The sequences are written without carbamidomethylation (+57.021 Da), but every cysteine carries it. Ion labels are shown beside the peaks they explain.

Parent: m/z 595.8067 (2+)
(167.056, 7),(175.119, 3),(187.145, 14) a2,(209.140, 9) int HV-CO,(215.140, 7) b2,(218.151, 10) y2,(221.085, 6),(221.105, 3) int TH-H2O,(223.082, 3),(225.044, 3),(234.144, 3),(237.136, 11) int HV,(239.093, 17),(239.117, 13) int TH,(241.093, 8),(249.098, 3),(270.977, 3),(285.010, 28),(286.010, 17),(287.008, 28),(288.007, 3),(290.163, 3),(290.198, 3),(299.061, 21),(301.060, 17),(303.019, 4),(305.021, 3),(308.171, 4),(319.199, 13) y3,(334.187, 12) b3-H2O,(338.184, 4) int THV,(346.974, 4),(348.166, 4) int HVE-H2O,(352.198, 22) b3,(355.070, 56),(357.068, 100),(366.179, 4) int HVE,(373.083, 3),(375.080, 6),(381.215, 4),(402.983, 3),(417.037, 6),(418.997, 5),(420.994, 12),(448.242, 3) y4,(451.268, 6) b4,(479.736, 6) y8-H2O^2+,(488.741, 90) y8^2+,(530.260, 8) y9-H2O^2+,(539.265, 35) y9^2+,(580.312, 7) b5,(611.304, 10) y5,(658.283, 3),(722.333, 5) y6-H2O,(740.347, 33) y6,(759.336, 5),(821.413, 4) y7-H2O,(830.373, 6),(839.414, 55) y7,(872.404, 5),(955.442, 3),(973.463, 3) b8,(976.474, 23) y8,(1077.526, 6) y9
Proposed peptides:
1. ITHVEYETAK (secure)
Elemental formula: C53H83N13O18
Calculated monoisotopic mass: 1189.5979 Da
Mass error: +0.8 ppm
Intensity explained: 51%
Backbone bonds with an ion: 8 of 9
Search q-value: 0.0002
Source protein: Elongation factor Tu (tufA, O66429)
Residues: 69-78
Neutral mass: 1189.599 Da
Cleavage: one end was not made by the enzyme
Residues the ladder does not order: A9-K10

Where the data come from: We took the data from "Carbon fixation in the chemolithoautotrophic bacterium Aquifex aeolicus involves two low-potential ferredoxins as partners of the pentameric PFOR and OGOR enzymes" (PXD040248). Sample source (organism): Aquifex aeolicus. Experimental condition: strain: VF5; material: cells; medium: SME mineral medium with thiosulfate under H2/CO2; time: late exponential phase; extract: total protein extract (5% SDS), S-Trap digestion. The digesting enzyme was trypsin. Mass spectrometer Q Exactive, fragmentation HCD.